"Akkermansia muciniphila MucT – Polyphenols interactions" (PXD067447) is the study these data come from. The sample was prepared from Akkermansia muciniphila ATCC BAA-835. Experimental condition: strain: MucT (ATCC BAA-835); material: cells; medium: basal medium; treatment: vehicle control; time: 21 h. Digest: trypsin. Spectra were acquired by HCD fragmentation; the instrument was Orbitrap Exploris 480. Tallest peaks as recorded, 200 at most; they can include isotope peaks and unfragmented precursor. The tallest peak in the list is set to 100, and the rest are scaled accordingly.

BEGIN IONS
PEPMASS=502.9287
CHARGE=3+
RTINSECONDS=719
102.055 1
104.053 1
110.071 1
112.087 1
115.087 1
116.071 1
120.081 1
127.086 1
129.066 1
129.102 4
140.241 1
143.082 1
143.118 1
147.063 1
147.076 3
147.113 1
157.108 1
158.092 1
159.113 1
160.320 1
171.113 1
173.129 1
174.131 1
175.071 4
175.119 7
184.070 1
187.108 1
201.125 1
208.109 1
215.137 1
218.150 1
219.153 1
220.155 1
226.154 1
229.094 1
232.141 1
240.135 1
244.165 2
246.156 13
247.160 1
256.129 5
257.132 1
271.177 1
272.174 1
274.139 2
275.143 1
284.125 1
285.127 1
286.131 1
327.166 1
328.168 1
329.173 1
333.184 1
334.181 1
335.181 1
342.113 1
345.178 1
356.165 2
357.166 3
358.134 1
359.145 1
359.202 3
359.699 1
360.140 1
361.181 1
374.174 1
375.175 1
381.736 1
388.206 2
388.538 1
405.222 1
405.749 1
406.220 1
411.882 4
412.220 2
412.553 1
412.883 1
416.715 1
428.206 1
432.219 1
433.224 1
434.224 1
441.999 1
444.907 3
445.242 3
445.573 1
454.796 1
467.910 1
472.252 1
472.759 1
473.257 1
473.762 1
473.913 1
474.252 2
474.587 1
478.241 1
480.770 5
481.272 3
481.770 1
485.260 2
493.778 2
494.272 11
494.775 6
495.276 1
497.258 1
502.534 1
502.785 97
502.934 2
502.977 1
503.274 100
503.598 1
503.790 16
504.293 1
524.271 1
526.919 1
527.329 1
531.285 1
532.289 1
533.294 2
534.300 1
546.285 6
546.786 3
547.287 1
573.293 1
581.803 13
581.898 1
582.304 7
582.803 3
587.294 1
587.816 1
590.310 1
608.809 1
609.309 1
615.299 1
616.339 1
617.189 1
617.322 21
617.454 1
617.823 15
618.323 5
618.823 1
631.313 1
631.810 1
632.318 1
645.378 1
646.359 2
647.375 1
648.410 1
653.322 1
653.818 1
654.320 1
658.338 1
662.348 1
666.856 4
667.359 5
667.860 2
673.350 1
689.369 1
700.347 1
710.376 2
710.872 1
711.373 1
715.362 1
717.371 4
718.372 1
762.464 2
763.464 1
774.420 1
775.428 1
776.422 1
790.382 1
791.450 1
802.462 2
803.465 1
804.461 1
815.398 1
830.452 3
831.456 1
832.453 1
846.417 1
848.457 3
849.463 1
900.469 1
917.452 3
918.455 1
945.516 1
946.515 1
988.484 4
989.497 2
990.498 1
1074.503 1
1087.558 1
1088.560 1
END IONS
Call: SSVAAMKDTVRDAR (prob. 0.99)
Calculated monoisotopic mass: 1505.7620 Da; Precursor error: +1.5 ppm; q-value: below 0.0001; Source protein: Mammalian cell entry related domain protein (Amuc_0161, B2ULW1); Position in protein: 224-237; Measured neutral mass: 1505.764 Da; Order taken from the database: T9-R11
Fragment matches: y1 (175.12) | y2 (246.16) | y3 (361.18) | y6++ (359.20) | y7++ (416.72) | y8++ (480.77) | y9++ (546.29) | y10++ (581.80) | y11++ (617.32) | y11+++ (411.88) | y12++ (666.86) | y12+++ (444.91) | y13++ (710.38) | y13+++ (473.91) | b2 (175.07) | b3 (274.14) | b4 (345.18) | b8 (790.38) | b12++ (631.31) | y1-H2O (157.11) | y1-NH3 (158.09) | y7-NH3 (815.40) | y8-NH3++ (472.25) | y10-NH3++ (573.29) | y11-NH3++ (608.81) | y12-NH3++ (658.34) | b3-H2O (256.13) | b4-H2O (327.17) | b7-H2O++ (329.17) | a2 (147.08) | internal-AA-CO (115.09) | internal-AA (143.08) | internal-VA-CO (143.12) | internal-SV-CO (159.11) | internal-VA (171.11) | internal-TV-CO (173.13) | internal-SV (187.11) | internal-TV (201.13) | Imm-M (104.05) | Imm-R-NH3 (112.09) | y2 M+1 (247.16) | b3-H2O M+1 (257.13) | b3 M+1 (275.14) | y11+++ M+1 (412.22) | y11+++ M+2 (412.55) | y11+++ M+3 (412.88) | y12+++ M+1 (445.24) | y12+++ M+2 (445.57) | y8++ M+1 (481.27) | y8++ M+2 (481.77) | y9++ M+1 (546.79) | y9++ M+2 (547.29) | y10++ M+1 (582.30) | y10++ M+2 (582.80) | y11-NH3++ M+1 (609.31) | y11++ M+1 (617.82) | y11++ M+2 (618.32) | y11++ M+3 (618.82) | b12++ M+1 (631.81) | y12++ M+1 (667.36) | y12++ M+2 (667.86) | y13++ M+1 (710.87) | y13++ M+2 (711.37)